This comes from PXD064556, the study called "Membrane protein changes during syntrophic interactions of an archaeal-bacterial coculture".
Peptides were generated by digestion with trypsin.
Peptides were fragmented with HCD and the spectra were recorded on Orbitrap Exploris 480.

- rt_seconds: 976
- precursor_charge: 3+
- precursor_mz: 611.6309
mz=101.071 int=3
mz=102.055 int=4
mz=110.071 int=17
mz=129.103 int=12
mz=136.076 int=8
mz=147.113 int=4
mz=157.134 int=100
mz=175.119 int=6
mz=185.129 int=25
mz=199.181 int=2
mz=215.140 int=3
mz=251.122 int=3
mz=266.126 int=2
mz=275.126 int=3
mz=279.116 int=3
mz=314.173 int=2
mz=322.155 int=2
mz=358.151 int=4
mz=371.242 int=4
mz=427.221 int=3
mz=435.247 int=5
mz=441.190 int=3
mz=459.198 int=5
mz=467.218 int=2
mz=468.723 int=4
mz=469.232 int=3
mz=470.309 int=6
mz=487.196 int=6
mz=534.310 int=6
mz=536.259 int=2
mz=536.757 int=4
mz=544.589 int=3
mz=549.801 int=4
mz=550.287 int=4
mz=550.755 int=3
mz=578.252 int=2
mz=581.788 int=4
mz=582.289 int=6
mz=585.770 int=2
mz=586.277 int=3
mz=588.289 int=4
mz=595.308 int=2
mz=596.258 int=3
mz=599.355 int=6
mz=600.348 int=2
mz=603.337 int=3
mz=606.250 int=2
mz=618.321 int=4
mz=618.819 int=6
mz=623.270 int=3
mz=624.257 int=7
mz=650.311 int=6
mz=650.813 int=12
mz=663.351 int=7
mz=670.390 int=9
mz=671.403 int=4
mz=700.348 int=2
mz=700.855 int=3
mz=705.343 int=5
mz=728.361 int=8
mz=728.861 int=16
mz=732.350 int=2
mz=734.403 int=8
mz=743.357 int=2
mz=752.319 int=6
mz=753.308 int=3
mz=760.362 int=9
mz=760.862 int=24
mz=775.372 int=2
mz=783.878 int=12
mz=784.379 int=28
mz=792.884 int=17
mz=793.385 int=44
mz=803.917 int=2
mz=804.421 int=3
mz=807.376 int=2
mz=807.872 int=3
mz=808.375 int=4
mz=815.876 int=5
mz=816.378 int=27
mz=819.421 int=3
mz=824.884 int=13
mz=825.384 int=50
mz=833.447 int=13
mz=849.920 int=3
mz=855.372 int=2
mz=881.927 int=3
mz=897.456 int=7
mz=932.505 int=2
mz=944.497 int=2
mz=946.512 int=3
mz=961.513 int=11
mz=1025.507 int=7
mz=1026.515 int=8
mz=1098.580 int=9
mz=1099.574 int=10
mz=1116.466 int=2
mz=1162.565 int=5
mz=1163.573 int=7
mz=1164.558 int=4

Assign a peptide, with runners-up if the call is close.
{"AIEGYHHQYAEVIM[Oxidation]R": 0.99}

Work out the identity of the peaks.
175.12 -> y1+; 322.16 -> y2+; 534.31 -> y4+; 663.35 -> y5+; 897.46 -> y7+; 1025.51 -> y8+; 1162.57 -> y9+; 581.79 -> y9++; 650.31 -> y10++; 760.36 -> y12++; 824.88 -> y13++; 185.13 -> b2+; 314.17 -> b3+; 808.38 -> b7+; 468.72 -> b8++; 585.77 -> b10++; 371.24 -> y3-CH4SO+; 470.31 -> y4-CH4SO+; 599.36 -> y5-CH4SO+; 670.39 -> y6-CH4SO+; 833.45 -> y7-CH4SO+; 961.51 -> y8-CH4SO+; 618.32 -> y10-CH4SO++; 728.36 -> y12-CH4SO++; 792.88 -> y13-CH4SO++; 815.88 -> y13-H2O++; 816.38 -> y13-NH3++; 157.13 -> a2+; 358.15 -> GYH internal; 487.20 -> EGYH internal; 101.07 -> Imm-Q; 102.06 -> Imm-E; 110.07 -> Imm-H; 136.08 -> Imm-Y; 582.29 -> y9++ M+1; 586.28 -> b10++ M+1; 1026.52 -> y8+ M+1; 1163.57 -> y9+ M+1

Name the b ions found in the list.
b2, b3, b7, b8 and b10.